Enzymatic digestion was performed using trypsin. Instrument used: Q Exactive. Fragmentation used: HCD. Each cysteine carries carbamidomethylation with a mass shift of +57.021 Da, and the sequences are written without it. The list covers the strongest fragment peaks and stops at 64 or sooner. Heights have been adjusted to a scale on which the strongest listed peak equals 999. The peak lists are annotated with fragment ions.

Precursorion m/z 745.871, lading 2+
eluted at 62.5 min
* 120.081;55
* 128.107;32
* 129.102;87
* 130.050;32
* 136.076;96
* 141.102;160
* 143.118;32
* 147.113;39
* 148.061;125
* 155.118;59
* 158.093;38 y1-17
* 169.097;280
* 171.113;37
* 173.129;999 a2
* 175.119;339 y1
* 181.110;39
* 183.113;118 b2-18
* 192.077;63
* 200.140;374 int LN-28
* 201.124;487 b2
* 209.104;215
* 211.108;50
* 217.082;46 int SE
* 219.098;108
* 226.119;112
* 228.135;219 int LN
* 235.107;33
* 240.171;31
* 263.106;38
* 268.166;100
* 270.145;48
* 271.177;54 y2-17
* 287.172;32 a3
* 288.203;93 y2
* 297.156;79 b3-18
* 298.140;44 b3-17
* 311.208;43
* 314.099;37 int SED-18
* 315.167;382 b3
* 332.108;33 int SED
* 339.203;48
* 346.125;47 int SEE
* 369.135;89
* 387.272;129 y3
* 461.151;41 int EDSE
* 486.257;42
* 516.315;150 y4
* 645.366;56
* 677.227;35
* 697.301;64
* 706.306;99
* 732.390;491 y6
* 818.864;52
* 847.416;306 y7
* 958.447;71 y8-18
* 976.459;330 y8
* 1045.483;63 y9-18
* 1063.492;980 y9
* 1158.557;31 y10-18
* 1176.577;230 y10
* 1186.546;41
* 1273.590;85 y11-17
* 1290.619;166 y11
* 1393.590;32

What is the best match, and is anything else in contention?
SLNLSEDSEEVLR
Conf.: high